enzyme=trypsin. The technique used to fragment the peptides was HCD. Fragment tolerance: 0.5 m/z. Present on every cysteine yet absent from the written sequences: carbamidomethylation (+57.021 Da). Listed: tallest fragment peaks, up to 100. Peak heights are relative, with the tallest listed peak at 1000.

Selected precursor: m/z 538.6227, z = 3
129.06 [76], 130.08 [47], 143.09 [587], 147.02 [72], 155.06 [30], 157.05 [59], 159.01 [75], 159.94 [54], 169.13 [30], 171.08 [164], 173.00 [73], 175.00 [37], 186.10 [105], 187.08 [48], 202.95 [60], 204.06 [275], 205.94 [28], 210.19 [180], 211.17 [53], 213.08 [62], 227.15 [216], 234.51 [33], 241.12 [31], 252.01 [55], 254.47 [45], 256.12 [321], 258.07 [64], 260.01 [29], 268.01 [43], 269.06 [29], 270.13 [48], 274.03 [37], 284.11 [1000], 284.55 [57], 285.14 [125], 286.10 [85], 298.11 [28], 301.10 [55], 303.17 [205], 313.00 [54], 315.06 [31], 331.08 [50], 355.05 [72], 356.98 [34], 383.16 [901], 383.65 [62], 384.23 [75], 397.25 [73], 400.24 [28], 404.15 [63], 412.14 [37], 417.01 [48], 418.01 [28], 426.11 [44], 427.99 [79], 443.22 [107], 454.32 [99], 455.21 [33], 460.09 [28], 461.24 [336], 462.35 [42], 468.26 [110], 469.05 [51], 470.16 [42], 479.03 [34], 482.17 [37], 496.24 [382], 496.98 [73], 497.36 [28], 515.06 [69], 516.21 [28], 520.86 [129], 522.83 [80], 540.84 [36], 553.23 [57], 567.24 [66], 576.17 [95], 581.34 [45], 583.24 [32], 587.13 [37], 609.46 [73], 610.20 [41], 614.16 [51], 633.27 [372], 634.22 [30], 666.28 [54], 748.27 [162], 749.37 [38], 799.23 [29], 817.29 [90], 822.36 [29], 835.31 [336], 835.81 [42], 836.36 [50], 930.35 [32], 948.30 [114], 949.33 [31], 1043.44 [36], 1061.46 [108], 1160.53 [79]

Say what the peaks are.
y1-H2O+ 129.06
a2+ 143.09
y1+ 147.02
imm(W) 159.01
b2+ 171.08
y2-H2O+ 186.10
y2+ 204.06
b3+ 268.01
y3+ 303.17
y4+ 404.15
y5-H2O+ 443.22
b4+ 454.32
b4+ isotope 455.21
y5+ 461.24
y5+ isotope 462.35
b5+ 553.23
y6+ 576.17
y7+ 633.27
y7+ isotope 634.22
b6+ 666.28
y8+ 748.27
y8+ isotope 749.37
y9-H2O+ 817.29
y9+ 835.31
y10+ 948.30
y10+ isotope 949.33
y11+ 1061.46
y12+ 1160.53

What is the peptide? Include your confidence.
AVPWVILSDGDGTVGK (prob. 99%)